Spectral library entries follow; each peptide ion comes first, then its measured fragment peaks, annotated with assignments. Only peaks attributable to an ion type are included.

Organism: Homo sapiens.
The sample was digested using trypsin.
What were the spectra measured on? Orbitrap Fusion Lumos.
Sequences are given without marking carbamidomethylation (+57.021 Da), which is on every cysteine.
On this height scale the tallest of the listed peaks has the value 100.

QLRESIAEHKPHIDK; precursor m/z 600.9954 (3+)
• 110.0712, 56 (H immonium)
• 129.1022, 54 (y1-H2O)
• 147.1126, 39 (y1)
• 262.1400, 74 (y2)
• 375.2242, 18 (y3)
• 437.7504, 24 (y7++)
• 463.2306, 22 (int. PHID)
• 594.9913, 78 (precursor-H2O+++)
• 596.8270, 50 (b10++)
• 597.3256, 53 (b10++ 13C)
• 609.3373, 100 (y5)
• 713.8831, 44 (b12++)
• 737.4278, 28 (y6)
• 770.4315, 26 (b13++)
• 798.4446, 29 (b7)
• 828.4406, 44 (y14-NH3++)
• 927.4896, 92 (b8)
Confidence in the match: very strong

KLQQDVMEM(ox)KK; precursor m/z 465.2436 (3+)
• 104.0532, 15 (M immonium)
• 129.1026, 56 (y1-H2O)
• 147.1130, 11 (y1)
• 242.1501, 14 (int. LQ)
• 242.1868, 13 (b2)
• 244.0928, 9 (int. QD)
• 261.0901, 7 (int. ME)
• 275.2078, 18 (y2)
• 276.1382, 12 (int. M(ox)K)
• 298.6564, 9 (b5-NH3++)
• 307.1686, 7 (b5++)
• 341.6671, 13 (y5++)
• 353.2180, 10 (b3-NH3)
• 358.2453, 14 (y3-CH4SO)
• 370.2457, 22 (b3)
• 372.1520, 10 (int. QQD)
• 391.2020, 13 (y6++)
• 422.2440, 19 (y3)
• 459.5697, 14 (precursor-NH3+++)
• 481.2781, 13 (b4-NH3)
• 487.2886, 24 (y4-CH4SO)
• 498.3057, 10 (b4)
• 533.2765, 16 (y4-H2O)
• 551.2875, 39 (y4)
• 567.7684, 12 (y9-H2O++)
• 596.3046, 31 (b5-NH3)
• 613.3319, 100 (b5)
• 618.3293, 59 (y5-CH4SO)
• 633.3156, 7 (y10++)
• 664.3163, 7 (y5-H2O)
• 682.3278, 73 (y5)
• 695.3747, 9 (b6-NH3)
• 712.3994, 22 (b6)
• 781.3961, 9 (y6)
• 896.4208, 6 (y7)
Confidence in the match: very strong